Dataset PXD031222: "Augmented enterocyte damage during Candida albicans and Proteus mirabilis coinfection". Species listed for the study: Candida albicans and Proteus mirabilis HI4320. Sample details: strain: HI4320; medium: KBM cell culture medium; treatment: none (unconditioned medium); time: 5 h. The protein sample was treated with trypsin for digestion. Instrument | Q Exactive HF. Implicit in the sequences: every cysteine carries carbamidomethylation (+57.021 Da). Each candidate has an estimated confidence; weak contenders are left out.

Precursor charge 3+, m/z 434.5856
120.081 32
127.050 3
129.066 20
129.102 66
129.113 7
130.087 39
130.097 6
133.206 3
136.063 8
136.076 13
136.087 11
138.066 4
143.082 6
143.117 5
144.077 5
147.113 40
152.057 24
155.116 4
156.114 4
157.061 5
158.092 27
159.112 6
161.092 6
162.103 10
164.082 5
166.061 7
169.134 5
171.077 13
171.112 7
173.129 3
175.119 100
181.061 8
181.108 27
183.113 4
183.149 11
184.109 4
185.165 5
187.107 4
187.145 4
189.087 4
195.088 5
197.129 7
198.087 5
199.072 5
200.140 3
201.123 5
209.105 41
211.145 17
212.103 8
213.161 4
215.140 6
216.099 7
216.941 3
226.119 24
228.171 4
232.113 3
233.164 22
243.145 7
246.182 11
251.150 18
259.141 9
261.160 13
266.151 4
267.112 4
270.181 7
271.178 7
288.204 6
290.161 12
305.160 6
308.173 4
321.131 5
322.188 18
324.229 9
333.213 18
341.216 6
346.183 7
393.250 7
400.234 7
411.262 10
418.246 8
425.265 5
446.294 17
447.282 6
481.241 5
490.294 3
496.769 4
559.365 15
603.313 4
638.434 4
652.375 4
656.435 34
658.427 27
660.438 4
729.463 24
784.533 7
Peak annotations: y1+ 147.113, y2+ 246.182, y3+ 333.213, y4+ 446.294, y6+ 656.435, y7+ 784.533, b2+ 216.099, y1-H2O+ 129.102, y1-NH3+ 130.087, y2-H2O+ 228.171, y4-NH3++ 215.140, b2-H2O+ 198.087, b2-NH3+ 199.072
Peptide candidates:
1. TNSTNKPLLSVK, very strong
Formula: C56H100N16O19; Calculated monoisotopic mass: 1300.7351 Da; Precursor mass error: -0.1 ppm; Cleavages seen: 7 of 11; Organism: Proteus mirabilis; Observed mass: 1300.735 Da; Order not fixed by the main ion series: T1-N2, S3-N5, P7-L8